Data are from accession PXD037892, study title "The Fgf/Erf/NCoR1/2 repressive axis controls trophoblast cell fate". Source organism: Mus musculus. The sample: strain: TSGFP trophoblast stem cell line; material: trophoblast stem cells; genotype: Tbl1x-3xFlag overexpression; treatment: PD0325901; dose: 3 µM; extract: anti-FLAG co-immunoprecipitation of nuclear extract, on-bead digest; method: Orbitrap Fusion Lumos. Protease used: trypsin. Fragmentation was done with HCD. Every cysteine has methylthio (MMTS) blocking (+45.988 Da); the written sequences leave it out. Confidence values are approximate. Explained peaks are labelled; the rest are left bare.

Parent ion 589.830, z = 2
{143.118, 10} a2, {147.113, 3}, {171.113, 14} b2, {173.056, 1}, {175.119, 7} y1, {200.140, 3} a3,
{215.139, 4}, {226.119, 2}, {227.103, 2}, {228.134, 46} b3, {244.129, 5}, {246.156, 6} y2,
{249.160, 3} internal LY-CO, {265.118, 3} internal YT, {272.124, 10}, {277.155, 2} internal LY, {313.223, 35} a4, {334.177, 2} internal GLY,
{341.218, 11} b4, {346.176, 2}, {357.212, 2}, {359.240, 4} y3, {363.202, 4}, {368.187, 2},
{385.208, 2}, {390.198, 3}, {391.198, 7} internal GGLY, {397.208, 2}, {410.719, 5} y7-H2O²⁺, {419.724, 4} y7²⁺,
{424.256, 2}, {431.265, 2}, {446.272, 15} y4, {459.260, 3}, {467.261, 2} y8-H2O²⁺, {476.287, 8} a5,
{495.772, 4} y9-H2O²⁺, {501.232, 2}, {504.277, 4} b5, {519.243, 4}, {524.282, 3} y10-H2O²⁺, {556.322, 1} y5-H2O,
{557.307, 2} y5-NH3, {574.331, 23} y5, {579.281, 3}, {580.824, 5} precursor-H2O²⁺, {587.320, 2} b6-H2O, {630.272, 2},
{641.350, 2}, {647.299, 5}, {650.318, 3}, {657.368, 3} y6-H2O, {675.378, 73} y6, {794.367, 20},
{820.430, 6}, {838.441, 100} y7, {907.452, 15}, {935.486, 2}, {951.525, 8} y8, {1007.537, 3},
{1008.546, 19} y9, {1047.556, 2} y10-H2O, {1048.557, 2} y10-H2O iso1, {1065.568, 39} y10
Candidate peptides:
  LGGLYTQSLAR (firm, 99%)
Monoisotopic mass: 1177.6455 Da
Share of listed intensity explained: 80%
Backbone bonds with an ion: 10 of 10
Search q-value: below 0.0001
Protein's organism: Mus musculus
Neutral mass: 1177.645 Da